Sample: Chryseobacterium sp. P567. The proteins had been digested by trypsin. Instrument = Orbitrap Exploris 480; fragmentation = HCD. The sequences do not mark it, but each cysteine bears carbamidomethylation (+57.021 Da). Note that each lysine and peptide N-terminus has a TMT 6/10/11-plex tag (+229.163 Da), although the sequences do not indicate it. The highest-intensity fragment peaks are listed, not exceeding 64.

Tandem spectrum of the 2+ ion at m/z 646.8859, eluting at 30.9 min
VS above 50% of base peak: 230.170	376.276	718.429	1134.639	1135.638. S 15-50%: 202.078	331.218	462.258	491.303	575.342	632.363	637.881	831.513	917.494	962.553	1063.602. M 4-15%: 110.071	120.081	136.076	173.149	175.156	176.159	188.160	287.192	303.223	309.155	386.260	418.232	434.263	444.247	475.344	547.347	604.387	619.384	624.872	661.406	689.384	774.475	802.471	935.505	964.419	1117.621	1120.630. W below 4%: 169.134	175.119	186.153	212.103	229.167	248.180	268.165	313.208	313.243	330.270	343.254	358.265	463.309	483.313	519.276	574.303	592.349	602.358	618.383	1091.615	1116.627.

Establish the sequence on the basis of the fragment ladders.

The precursor appears at m/z 646.8859 with charge 2+; its neutral mass is 1291.757 Da.

Reading from the C-terminal end, the y series starts at water plus a proton (19.018):
y1 376.276: +357.258 = K(+229.16)
y2 491.303: +115.027 = D
y3 604.387: +113.084 = L/I
y4 661.406: +57.019 = G
y5 718.429: +57.023 = G
y6 831.513: +113.084 = L/I
y7 962.553: +131.040 = M
MH+ - last y ion: 330.21 = T with the terminal +229.16

From a start of one proton (1.007), the b ions read from the N-terminal end:
b1 331.218: +330.211 = T with the terminal +229.16
b2 462.258: +131.040 = M
b3 575.342: +113.084 = L/I
b4 632.363: +57.021 = G
b5 689.384: +57.021 = G
b6 802.471: +113.087 = L/I
b7 917.494: +115.023 = D
(MH+ - H2O) less the final b ion: 357.26 = K(+229.16)

The spectrum matches TMLGGLDK, whose calculated mass is 1291.758 Da. Telling L from I takes more than these masses.

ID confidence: 99%
Interpreted peaks: 230.170 is whole tag, 303.223 is a(1), 331.218 is b(1), 358.265 is y(1)-H2O, 376.276 is y(1), 434.263 is a(2), 444.247 is b(2)-H2O, 462.258 is b(2), 491.303 is y(2), 547.347 is a(3), 575.342 is b(3), 604.387 is y(3), 632.363 is b(4), 637.881 is precursor-H2O^2, 661.406 is y(4), 689.384 is b(5), 718.429 is y(5), 774.475 is a(6), 802.471 is b(6), 831.513 is y(6), 917.494 is b(7), 962.553 is y(7)